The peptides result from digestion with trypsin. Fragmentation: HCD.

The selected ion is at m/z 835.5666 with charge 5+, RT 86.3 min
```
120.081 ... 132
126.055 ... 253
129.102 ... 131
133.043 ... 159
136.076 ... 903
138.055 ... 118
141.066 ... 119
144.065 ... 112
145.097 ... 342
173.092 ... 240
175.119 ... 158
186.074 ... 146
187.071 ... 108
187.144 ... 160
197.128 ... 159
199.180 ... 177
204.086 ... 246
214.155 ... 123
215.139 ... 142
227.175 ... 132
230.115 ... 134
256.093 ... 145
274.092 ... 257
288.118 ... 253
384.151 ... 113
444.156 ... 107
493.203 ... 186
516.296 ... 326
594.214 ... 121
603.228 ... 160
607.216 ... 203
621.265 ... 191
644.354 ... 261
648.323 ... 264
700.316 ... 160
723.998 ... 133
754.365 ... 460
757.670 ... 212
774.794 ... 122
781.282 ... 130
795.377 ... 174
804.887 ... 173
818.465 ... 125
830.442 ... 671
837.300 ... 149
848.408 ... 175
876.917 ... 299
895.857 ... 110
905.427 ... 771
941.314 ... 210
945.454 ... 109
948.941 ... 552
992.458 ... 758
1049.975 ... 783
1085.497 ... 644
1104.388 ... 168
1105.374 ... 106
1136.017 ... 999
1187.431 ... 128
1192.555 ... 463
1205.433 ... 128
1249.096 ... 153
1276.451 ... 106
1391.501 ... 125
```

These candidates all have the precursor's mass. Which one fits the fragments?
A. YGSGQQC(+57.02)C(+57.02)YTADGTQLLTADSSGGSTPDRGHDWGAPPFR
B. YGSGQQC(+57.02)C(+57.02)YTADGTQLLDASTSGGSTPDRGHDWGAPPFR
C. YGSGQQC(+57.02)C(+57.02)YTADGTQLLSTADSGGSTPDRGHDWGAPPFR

Selected: A, YGSGQQC(+57.02)C(+57.02)YTADGTQLLTADSSGGSTPDRGHDWGAPPFR. b and y ions matched to peaks: 30 for A, 25 for B and 25 for C.

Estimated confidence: confident
Assignments: 175.119 is y1, 516.296 is y4, 644.354 is y6, 830.442 is y7, 945.454 is y8, 648.323 is y11(2+), 754.365 is y13(2+), 804.887 is y14(2+), 848.408 is y15(2+), 876.917 is y16(2+), 905.427 is y17(2+), 948.941 is y18(2+), 992.458 is y19(2+), 1049.975 is y20(2+), 700.316 is y20(3+), 1085.497 is y21(2+), 723.998 is y21(3+), 1136.017 is y22(2+), 757.670 is y22(3+), 1192.555 is y23(2+), 795.377 is y23(3+), 1249.096 is y24(2+), 493.203 is b5, 621.265 is b6, 781.282 is b7, 941.314 is b8, 1104.388 is b9, 1205.433 is b10, 1276.451 is b11, 1391.501 is b12, 1187.431 is b10-18, 145.097 is TA-28 internal, 173.092 is TA internal, 187.071 is AD internal, 187.144 is LT-28 internal, 197.128 is LT-18 internal, 199.180 is LL-28 internal, 215.139 is LT internal, 227.175 is LL internal, 230.115 is TQ internal, 288.118 is TAD internal, 120.081 is imm. F, 133.043 is imm. C(cam), 136.076 is imm. Y